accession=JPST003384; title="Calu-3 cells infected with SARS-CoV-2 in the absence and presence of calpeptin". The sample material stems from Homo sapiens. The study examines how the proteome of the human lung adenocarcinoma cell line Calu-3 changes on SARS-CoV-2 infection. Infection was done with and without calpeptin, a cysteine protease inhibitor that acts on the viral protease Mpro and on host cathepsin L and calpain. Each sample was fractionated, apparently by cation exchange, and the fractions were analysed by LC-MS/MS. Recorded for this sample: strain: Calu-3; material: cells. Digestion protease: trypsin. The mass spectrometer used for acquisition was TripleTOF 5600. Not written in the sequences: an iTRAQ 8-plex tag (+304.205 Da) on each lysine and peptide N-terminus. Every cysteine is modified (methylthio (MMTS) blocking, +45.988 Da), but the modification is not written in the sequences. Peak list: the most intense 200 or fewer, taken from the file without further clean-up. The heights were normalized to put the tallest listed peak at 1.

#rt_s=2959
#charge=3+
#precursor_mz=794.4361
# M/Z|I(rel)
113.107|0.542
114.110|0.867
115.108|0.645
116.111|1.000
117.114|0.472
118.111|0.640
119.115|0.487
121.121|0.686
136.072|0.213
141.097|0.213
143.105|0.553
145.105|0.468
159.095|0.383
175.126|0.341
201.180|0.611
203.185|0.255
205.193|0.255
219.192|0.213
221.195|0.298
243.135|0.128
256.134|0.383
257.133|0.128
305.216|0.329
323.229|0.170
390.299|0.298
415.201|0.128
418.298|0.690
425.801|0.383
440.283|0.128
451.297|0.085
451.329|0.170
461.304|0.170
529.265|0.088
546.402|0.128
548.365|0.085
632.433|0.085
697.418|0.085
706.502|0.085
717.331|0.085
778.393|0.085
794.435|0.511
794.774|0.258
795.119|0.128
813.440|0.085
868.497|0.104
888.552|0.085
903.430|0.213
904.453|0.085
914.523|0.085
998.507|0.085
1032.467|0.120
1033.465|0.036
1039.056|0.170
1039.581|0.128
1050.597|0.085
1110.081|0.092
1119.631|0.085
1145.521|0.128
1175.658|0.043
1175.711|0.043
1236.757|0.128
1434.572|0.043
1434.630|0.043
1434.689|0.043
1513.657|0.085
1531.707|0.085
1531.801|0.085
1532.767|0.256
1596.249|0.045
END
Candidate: LKPGTMIEWGNNWAR
Assignment confidence: 99%
Other contenders: none found
PTMs: only the fixed ones | Chemical formula: C94[13C]14H169N29[15N]2O27S | Matched intensity: 51% | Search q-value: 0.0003 | Taxon: Homo sapiens | Precursor neutral mass: 2380.286 Da | Residues whose order the peaks leave open: G4-M6, G10-R15
Peak assignments: 113.11 reporter; 114.11 reporter; 115.11 reporter; 116.11 reporter; 117.11 reporter; 118.11 reporter; 119.12 reporter; 121.12 reporter; 390.30 a(1); 415.20 y(3)-NH3; 418.30 b(1); 425.80 b(2) 2+; 717.33 y(6); 794.44 parent 3+; 794.77 parent 3+ iso1; 903.43 y(7); 1032.47 y(8); 1033.47 y(8) iso1; 1236.76 b(6); 1434.63 y(12); 1531.71 y(13)